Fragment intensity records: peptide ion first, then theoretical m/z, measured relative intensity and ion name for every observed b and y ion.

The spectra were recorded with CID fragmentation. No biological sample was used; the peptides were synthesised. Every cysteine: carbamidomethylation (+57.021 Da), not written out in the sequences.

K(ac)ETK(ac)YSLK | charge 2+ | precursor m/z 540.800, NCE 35
260.1969 / 3.00 y(2)
300.1554 / 22.00 b(2)
347.2289 / 16.00 y(3)
401.2031 / 8.00 b(3)
510.2922 / 18.99 y(4)
571.3086 / 5.00 b(4)
680.3978 / 15.00 y(5)
734.3719 / 5.00 b(5)
781.4454 / 100.00 y(6)
821.4039 / 3.00 b(6)
910.4880 / 10.00 y(7)
934.4880 / 5.00 b(7)

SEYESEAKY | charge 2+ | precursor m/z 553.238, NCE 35
182.0812 / 31.01 y(1)
217.0819 / 34.01 b(2)
310.1761 / 16.00 y(2)
380.1452 / 13.00 b(3)
381.2133 / 17.00 y(3)
445.2005 / 18.01 y(7)++
462.7009 / 24.00 b(8)++
509.1878 / 17.00 b(4)
510.2558 / 11.00 y(4)
596.2198 / 5.00 b(5)
597.2878 / 32.01 y(5)
725.2625 / 10.00 b(6)
726.3304 / 31.01 y(6)
796.2996 / 39.99 b(7)
889.3938 / 100.00 y(7)
924.3945 / 66.02 b(8)

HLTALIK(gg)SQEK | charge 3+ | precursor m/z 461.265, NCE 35
147.1128 / 3.00 y(1)
251.1503 / 5.00 b(2)
276.1554 / 5.00 y(2)
352.1979 / 1.00 b(3)
367.1956 / 43.99 y(5)++
404.2140 / 7.00 y(3)
423.2350 / 100.00 b(4)
446.2742 / 15.00 b(7)++
480.2797 / 4.00 y(7)++
489.7902 / 2.00 b(8)++
491.2460 / 58.01 y(4)
536.3191 / 58.98 b(5)
553.8195 / 1.00 b(9)++
566.3220 / 6.00 y(9)++
618.3408 / 10.00 b(10)++
622.8641 / 4.00 y(10)++
649.4032 / 52.00 b(6)
733.3839 / 31.01 y(5)
846.4680 / 3.00 y(6)

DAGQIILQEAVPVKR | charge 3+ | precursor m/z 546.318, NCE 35
187.0713 / 10.45 b(2)
244.0928 / 4.48 b(3)
250.1712 / 2.98 y(4)++
299.7054 / 4.48 y(5)++
372.1514 / 13.43 b(4)
399.7452 / 2.98 y(7)++
463.7745 / 7.46 y(8)++
485.2354 / 19.40 b(5)
499.3351 / 4.48 y(4)
520.3166 / 23.88 y(9)++
576.8586 / 58.20 y(10)++
598.4035 / 4.48 y(5)
633.4006 / 76.12 y(11)++
697.4299 / 22.39 y(12)++
725.9407 / 100.00 y(13)++

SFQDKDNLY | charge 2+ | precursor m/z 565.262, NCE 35
182.0812 / 33.33 y(1)
235.1077 / 27.27 b(2)
295.1652 / 12.12 y(2)
303.6477 / 3.03 b(5)++
361.1612 / 3.03 b(6)++
363.1663 / 6.06 b(3)
384.1821 / 3.03 y(6)++
409.2082 / 9.09 y(3)
418.1827 / 15.15 b(7)++
448.2114 / 33.33 y(7)++
474.7247 / 90.92 b(8)++
478.1932 / 12.12 b(4)
521.7457 / 21.22 y(8)++
524.2351 / 12.12 y(4)
606.2882 / 6.06 b(5)
652.3301 / 6.06 y(5)
721.3151 / 6.06 b(6)
767.3570 / 18.18 y(6)
835.3581 / 18.18 b(7)
895.4156 / 30.30 y(7)
948.4421 / 100.00 b(8)

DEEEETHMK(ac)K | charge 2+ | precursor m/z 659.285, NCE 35
245.0768 / 34.01 b(2)
317.2183 / 38.99 y(2)
343.6863 / 3.00 y(5)++
374.1194 / 23.00 b(3)
408.2076 / 4.00 y(6)++
448.2588 / 64.99 y(3)
472.7289 / 15.00 y(7)++
503.1620 / 17.00 b(4)
537.2502 / 100.00 y(8)++
585.3177 / 70.02 y(4)
586.2322 / 18.01 b(9)++
601.7715 / 87.01 y(9)++
632.2046 / 16.00 b(5)
686.3654 / 83.01 y(5)
733.2523 / 9.00 b(6)
815.4080 / 81.98 y(6)
870.3112 / 32.01 b(7)
944.4506 / 75.98 y(7)
1001.3517 / 33.01 b(8)
1073.4932 / 41.99 y(8)
1171.4572 / 81.01 b(9)

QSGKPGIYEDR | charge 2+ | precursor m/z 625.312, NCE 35
290.1459 / 14.71 y(2)
401.2143 / 5.88 b(4)
489.2562 / 5.88 y(8)++
517.7669 / 5.88 y(9)++
561.2829 / 8.83 y(10)++
582.2518 / 11.77 y(4)
752.3574 / 2.94 y(6)
849.4101 / 100.00 y(7)
960.4785 / 5.88 b(9)
1034.5265 / 2.94 y(9)
1075.5055 / 8.83 b(10)

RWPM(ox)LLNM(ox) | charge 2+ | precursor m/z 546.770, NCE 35
166.0532 / 22.00 y(1)
280.0962 / 28.00 y(2)
294.1416 / 6.00 b(4)++
393.1802 / 16.00 y(3)
407.2256 / 6.00 b(6)++
440.2405 / 10.00 b(3)
464.2471 / 48.00 b(7)++
506.2643 / 100.00 y(4)
700.3599 / 30.00 b(5)
813.4440 / 32.01 b(6)
927.4869 / 30.00 b(7)

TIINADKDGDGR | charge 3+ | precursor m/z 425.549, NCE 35
215.1390 / 18.99 b(2)
232.1404 / 4.00 y(2)
324.1590 / 1.00 y(6)++
328.2231 / 2.00 b(3)
381.6725 / 2.00 y(7)++
404.1888 / 2.00 y(4)
417.1910 / 3.00 y(8)++
474.2125 / 13.00 y(9)++
519.2158 / 1.00 y(5)
522.2538 / 6.00 b(10)++
530.7545 / 100.00 y(10)++
587.2966 / 3.00 y(11)++

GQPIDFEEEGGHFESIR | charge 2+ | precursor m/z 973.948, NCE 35
375.2350 / 3.00 y(3)
504.2776 / 3.00 y(4)
651.3461 / 6.00 y(5)
658.3195 / 1.00 b(6)
718.8257 / 4.00 y(12)++
776.3392 / 5.00 y(13)++
787.3621 / 2.00 b(7)
788.4050 / 5.00 y(6)
845.4265 / 5.00 y(7)
881.4076 / 100.00 y(15)++
902.4479 / 12.00 y(8)
916.4047 / 2.00 b(8)
1031.4905 / 7.00 y(9)
1045.4473 / 3.00 b(9)
1102.4688 / 2.00 b(10)
1159.4902 / 1.00 b(11)
1160.5331 / 9.00 y(10)
1289.5757 / 7.00 y(11)
1296.5491 / 4.00 b(12)
1436.6440 / 7.00 y(12)
1443.6176 / 2.00 b(13)
1551.6710 / 6.00 y(13)
1572.6602 / 3.00 b(14)
1761.8079 / 3.00 y(15)
1772.7762 / 2.00 b(16)

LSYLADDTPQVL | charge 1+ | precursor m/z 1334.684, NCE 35
456.2816 / 13.00 y(4)
548.3079 / 2.00 b(5)
557.3293 / 8.00 y(5)
663.3348 / 4.00 b(6)
672.3563 / 2.00 y(6)
778.3618 / 3.00 b(7)
787.3832 / 4.00 y(7)
858.4203 / 10.00 y(8)
879.4094 / 39.99 b(8)
971.5044 / 15.00 y(9)
976.4622 / 3.00 b(9)
1104.5208 / 10.00 b(10)
1134.5677 / 6.00 y(10)
1203.5892 / 100.00 b(11)

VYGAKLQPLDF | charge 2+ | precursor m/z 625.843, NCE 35
263.1390 / 15.00 b(2)
281.1132 / 14.00 y(2)
320.1605 / 3.00 b(3)
391.1976 / 4.00 b(4)
429.2476 / 3.00 b(8)++
485.7896 / 8.00 b(9)++
491.2500 / 100.00 y(4)
494.7767 / 1.00 y(9)++
519.2925 / 4.00 b(5)
543.3031 / 68.02 b(10)++
576.3084 / 4.00 y(10)++
619.3086 / 2.00 y(5)
632.3766 / 4.00 b(6)
732.3926 / 3.00 y(6)
760.4352 / 99.02 b(7)
860.4876 / 6.00 y(7)
970.5720 / 26.00 b(9)
988.5462 / 31.01 y(9)
1085.5990 / 6.00 b(10)

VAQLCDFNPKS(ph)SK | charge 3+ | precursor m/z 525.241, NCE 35
171.1128 / 14.82 b(2)
234.1448 / 3.70 y(2)
299.1714 / 16.67 b(3)
313.6491 / 3.70 y(5)++
370.6706 / 5.55 y(6)++
401.1432 / 3.70 y(3)
412.2554 / 11.11 b(4)
444.2048 / 14.82 y(7)++
501.7182 / 12.96 y(8)++
572.2861 / 7.41 b(5)
581.7336 / 37.03 y(9)++
587.2897 / 1.85 b(10)++
626.2909 / 9.26 y(5)
638.2756 / 100.00 y(10)++
670.7889 / 3.70 b(11)++
687.3130 / 11.11 b(6)
702.3049 / 64.83 y(11)++
737.8234 / 50.00 y(12)++
834.3815 / 1.85 b(7)
887.4023 / 1.85 y(7)